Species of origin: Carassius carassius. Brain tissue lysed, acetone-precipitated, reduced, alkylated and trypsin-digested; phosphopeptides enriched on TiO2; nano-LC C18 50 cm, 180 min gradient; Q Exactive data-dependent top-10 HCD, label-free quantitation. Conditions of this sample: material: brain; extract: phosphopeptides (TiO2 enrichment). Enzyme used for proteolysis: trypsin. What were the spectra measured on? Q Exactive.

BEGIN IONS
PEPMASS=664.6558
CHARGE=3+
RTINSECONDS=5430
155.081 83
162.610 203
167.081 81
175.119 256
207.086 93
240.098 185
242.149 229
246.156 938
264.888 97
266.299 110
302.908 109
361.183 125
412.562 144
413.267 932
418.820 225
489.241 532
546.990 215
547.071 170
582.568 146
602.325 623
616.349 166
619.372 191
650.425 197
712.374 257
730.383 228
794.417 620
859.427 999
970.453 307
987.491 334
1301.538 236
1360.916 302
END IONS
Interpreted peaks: y1 = 175.12 | y2 = 246.16 | y3 = 361.18 | y4 = 489.24 | y5 = 602.33 | y6 = 730.38 | y7 = 859.43 | y8 = 987.49 | b2 = 242.15 | y6-H2O = 712.37 | y8-NH3 = 970.45 | b7-H3PO4 = 794.42
Top candidate: LQQQNS[+79.9663]ILQEQLQDAR, 99%
Chemical formula: C79H135N26O32P; Precursor mass error: -0.9 ppm; Intensity explained: 58%; Bonds covered: 9 of 15; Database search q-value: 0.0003; Neutral mass: 1990.946 Da; Order not fixed by the main ion series: L1-Q2, Q3-L8